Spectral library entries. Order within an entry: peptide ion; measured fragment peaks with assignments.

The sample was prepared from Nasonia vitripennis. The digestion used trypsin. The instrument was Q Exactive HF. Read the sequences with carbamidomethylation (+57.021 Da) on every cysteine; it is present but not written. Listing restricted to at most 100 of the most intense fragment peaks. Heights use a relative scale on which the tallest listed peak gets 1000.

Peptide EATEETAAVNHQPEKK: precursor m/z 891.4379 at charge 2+
Ion at 1351.675, int. 266 y12
Ion at 1281.566, int. 713 b12
Ion at 1222.658, int. 356 y11
Ion at 1121.605, int. 577 y10
Ion at 1050.556, int. 315 y9
Ion at 979.523, int. 207 y8
Ion at 882.429, int. 826 precursor-H2O++
Ion at 880.451, int. 584 y7
Ion at 873.424, int. 216
Ion at 827.418, int. 296
Ion at 791.391, int. 232 y14++
Ion at 612.334, int. 245 y5-NH3
Ion at 501.303, int. 1000 y4
Ion at 275.207, int. 290 y2
Ion at 136.523, int. 211
Ion at 129.102, int. 192 y1-H2O
Estimated probability: 0.99

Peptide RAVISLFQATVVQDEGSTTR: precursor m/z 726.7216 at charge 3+
Ion at 1285.755, int. 69 b12
Ion at 1281.687, int. 75
Ion at 1263.618, int. 146 y12
Ion at 1213.632, int. 158
Ion at 1192.579, int. 228 y11
Ion at 1186.697, int. 194 b11
Ion at 1176.607, int. 109
Ion at 1168.555, int. 80
Ion at 1158.703, int. 61 a11
Ion at 1135.597, int. 68
Ion at 1134.629, int. 161
Ion at 1133.623, int. 123
Ion at 1126.609, int. 69
Ion at 1114.559, int. 151
Ion at 1091.535, int. 273 y10
Ion at 1087.631, int. 175 b10
Ion at 1071.600, int. 83
Ion at 1069.615, int. 325 b10-H2O
Ion at 1033.578, int. 207
Ion at 1032.582, int. 117
Ion at 1024.526, int. 63
Ion at 1013.547, int. 192
Ion at 1001.470, int. 188
Ion at 992.463, int. 1000 y9
Ion at 989.489, int. 61
Ion at 987.569, int. 79
Ion at 986.579, int. 132 b9
Ion at 983.502, int. 61
Ion at 976.537, int. 73
Ion at 965.477, int. 73
Ion at 960.439, int. 76
Ion at 957.436, int. 69
Ion at 956.521, int. 90
Ion at 940.464, int. 83
Ion at 939.470, int. 81
Ion at 930.441, int. 145
Ion at 917.502, int. 62
Ion at 915.548, int. 176 b8
Ion at 901.452, int. 70
Ion at 900.448, int. 66
Ion at 893.394, int. 655 y8
Ion at 888.498, int. 63
Ion at 880.457, int. 96
Ion at 878.478, int. 281
Ion at 876.366, int. 182 y8-NH3
Ion at 875.386, int. 94 y8-H2O
Ion at 869.466, int. 68
Ion at 861.880, int. 193
Ion at 861.372, int. 101
Ion at 854.434, int. 80
Ion at 852.873, int. 65
Ion at 813.356, int. 130
Ion at 812.849, int. 61
Ion at 787.482, int. 537 b7
Ion at 783.377, int. 115
Ion at 770.459, int. 143 b7-NH3
Ion at 765.334, int. 544 y7
Ion at 757.351, int. 65
Ion at 750.403, int. 80
Ion at 729.382, int. 61
Ion at 669.321, int. 88
Ion at 654.334, int. 62
Ion at 650.310, int. 288 y6
Ion at 640.414, int. 767 b6
Ion at 614.369, int. 109
Ion at 584.848, int. 98 b11-H2O++
Ion at 574.923, int. 94
Ion at 570.847, int. 134
Ion at 544.319, int. 109 b10++
Ion at 535.311, int. 363 b10-H2O++
Ion at 527.326, int. 88 b5
Ion at 521.266, int. 244 y5
Ion at 493.792, int. 174 b9++
Ion at 464.243, int. 62 y4
Ion at 458.276, int. 153 b8++
Ion at 440.299, int. 127 b4
Ion at 438.192, int. 71 y8-H2O++
Ion at 394.245, int. 196 b7++
Ion at 341.220, int. 112
Ion at 329.143, int. 81
Ion at 299.137, int. 181
Ion at 283.139, int. 143
Ion at 276.167, int. 93 y2
Ion at 276.133, int. 200 internal FQ
Ion at 249.122, int. 79
Ion at 242.149, int. 155
Ion at 232.111, int. 155
Ion at 228.133, int. 111 internal VQ
Ion at 221.128, int. 68
Ion at 215.138, int. 101
Ion at 205.098, int. 99
Ion at 204.134, int. 73
Ion at 201.124, int. 120 internal IS
Ion at 200.139, int. 78 internal VQ-CO
Ion at 197.128, int. 62
Ion at 175.119, int. 203 y1
Ion at 173.128, int. 136 internal IS-CO
Ion at 173.092, int. 61 internal AT
Ion at 171.113, int. 107 internal AV
Ion at 169.097, int. 81
Estimated probability: 0.99